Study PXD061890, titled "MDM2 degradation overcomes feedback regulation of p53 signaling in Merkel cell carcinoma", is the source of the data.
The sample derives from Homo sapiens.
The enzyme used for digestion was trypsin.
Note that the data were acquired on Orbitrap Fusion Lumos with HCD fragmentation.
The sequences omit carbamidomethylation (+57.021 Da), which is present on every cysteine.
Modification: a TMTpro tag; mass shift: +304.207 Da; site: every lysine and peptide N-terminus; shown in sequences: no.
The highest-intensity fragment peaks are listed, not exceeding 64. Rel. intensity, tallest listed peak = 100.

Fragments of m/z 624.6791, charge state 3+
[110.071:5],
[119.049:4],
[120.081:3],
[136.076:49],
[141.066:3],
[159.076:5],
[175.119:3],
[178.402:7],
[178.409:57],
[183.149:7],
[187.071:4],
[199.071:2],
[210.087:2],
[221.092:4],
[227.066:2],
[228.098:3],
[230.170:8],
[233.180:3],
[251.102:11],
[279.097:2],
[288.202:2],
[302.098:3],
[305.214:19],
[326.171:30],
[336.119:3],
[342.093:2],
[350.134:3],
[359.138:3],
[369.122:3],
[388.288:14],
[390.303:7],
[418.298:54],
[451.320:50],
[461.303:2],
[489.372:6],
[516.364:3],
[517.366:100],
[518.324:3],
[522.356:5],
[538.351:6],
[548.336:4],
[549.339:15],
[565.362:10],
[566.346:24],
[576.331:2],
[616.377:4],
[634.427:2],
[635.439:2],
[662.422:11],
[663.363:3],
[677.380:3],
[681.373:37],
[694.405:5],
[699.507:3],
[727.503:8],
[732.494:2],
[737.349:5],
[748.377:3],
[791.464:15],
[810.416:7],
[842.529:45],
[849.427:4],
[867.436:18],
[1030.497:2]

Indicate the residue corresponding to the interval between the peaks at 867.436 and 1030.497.
The gap is 163.061, which matches tyrosine (Y), residue mass 163.063.

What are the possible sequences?
LVPLDYGEDDK (almost certain)

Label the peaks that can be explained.
Imm-Y = 136.076; internal GE-CO = 159.076; internal GE = 187.071; internal YG = 221.092; internal DY-CO = 251.102; internal DY = 279.097; internal GED = 302.098; cleaved tag = 305.214; internal PLD = 326.171; internal DYG = 336.119; internal YGE = 350.134; a(1)+ = 390.303; b(1)+ = 418.298; y(1)+ = 451.320; a(2)+ = 489.372; b(2)+ = 517.366; y(2)-H2O+ = 548.336; y(2)+ = 566.346; y(3)-H2O+ = 663.363; y(3)+ = 681.373; a(4)+ = 699.507; b(4)+ = 727.503; y(4)+ = 810.416; b(5)+ = 842.529; y(5)-H2O+ = 849.427; y(5)+ = 867.436; y(6)+ = 1030.497

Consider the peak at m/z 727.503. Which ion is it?
Assignment for m/z 727.503: b(4)+, i.e. the first 4 residues (LVPL), charge 1+.

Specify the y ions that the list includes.
y1, y2, y3, y4, y5 and y6.

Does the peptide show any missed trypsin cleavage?
None were missed.

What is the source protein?
RNA-binding protein 25 (RBM25, P49756), residues 712 to 722.